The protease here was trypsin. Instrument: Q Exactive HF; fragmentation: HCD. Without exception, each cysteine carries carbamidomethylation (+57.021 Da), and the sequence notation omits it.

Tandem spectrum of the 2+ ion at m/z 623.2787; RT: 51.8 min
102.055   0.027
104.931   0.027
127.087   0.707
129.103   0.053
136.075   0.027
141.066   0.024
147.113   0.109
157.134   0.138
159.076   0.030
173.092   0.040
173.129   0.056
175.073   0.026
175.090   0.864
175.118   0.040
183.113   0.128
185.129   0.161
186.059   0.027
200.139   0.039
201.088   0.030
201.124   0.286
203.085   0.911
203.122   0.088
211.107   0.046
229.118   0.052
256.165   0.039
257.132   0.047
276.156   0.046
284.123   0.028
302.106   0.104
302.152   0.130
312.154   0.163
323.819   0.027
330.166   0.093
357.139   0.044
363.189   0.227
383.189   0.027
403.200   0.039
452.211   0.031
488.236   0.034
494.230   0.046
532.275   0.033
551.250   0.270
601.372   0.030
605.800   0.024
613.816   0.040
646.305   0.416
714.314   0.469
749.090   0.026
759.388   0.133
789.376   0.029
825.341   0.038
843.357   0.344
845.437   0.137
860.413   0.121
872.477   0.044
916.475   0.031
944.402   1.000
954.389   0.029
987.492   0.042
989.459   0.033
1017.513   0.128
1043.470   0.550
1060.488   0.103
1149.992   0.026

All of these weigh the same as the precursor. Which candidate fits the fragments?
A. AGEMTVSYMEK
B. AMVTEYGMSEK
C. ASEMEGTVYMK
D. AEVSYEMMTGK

Answer: B

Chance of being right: 99%
Annotated peaks: 102.055 -> imm. E; 129.103 -> y1-H2O; 136.075 -> imm. Y; 147.113 -> y1; 173.129 -> internal-VT-CO; 175.090 -> a2; 183.113 -> internal-VT-H2O; 201.124 -> internal-VT; 203.085 -> b2; 276.156 -> y2; 302.152 -> b3; 363.189 -> y3; 403.200 -> b4; 494.230 -> y4; 551.250 -> y5; 714.314 -> y6; 825.341 -> y7-H2O; 843.357 -> y7; 944.402 -> y8; 1043.470 -> y9
Another precursor seems to contribute: EVTADEVNAAVK, 2+, precursor 623.32. Ions: 229.118 -> b2; 330.166 -> b3; 601.372 -> y6; 845.437 -> y8; 916.475 -> y9